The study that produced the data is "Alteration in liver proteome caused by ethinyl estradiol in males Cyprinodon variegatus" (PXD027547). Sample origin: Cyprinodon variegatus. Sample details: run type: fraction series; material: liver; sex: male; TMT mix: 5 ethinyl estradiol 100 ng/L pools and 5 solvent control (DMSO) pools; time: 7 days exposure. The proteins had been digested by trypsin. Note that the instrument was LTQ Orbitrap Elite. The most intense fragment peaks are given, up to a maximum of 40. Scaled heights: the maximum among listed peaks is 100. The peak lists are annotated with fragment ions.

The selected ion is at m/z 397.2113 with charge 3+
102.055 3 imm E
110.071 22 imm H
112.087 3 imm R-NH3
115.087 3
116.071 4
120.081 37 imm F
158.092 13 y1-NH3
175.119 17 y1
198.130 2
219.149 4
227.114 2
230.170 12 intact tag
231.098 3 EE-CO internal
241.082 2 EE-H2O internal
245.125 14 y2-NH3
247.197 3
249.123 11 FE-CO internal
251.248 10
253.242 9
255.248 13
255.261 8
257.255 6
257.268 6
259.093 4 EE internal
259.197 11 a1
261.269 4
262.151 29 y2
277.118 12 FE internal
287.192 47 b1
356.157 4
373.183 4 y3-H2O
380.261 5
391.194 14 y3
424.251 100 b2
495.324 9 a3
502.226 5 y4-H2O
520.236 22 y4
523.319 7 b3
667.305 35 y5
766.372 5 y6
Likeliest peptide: [TMT6plex]-GHVFEESR
Confidence in the match: secure
Molecular formula: C49[13C]4H81N14[15N]O16 | Monoisotopic mass: 1188.6090 Da | Precursor error: +2.6 ppm | Share of listed intensity explained: 84% | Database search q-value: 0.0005 | Order not fixed by the main ion series: none